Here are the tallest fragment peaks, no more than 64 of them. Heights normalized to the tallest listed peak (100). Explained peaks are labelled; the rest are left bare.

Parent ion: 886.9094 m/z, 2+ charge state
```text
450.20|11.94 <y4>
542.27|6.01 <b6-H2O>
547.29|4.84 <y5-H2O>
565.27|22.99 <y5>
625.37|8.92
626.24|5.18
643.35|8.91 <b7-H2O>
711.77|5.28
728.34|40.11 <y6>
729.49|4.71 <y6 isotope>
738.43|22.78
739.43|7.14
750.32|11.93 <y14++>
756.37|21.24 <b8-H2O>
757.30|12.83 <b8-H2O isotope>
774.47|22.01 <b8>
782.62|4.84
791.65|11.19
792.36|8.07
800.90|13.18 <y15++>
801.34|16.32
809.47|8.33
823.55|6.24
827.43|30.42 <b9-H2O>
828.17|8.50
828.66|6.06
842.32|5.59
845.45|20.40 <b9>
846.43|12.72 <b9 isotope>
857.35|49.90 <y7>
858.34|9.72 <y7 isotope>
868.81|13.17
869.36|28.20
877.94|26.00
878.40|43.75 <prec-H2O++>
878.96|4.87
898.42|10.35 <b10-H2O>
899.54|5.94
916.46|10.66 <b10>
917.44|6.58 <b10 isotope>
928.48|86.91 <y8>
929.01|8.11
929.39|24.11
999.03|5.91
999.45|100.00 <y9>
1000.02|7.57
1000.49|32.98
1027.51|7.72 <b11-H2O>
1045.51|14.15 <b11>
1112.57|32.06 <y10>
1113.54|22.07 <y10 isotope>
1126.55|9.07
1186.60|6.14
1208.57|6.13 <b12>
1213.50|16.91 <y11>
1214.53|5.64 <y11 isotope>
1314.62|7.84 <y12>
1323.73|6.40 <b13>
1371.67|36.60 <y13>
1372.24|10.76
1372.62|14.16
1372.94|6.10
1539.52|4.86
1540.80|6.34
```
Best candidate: ATTQGTTLAAEYDTDSK (confidence 0.99)
Modified residues: none
Calculated monoisotopic mass: 1771.8112 Da
Backbone bonds with an ion: 12 of 16
Source protein: Uncharacterized protein (AB1Y20_008974, A0AB34K2I1)
Position in protein: 102-118

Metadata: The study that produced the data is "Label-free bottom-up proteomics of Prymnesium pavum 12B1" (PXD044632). The sample was obtained from Prymnesium parvum. Enzyme used for proteolysis: trypsin. The spectra come from Orbitrap Fusion, and fragmentation was by CID. Fragment masses are of low resolution, good to about 0.5 m/z.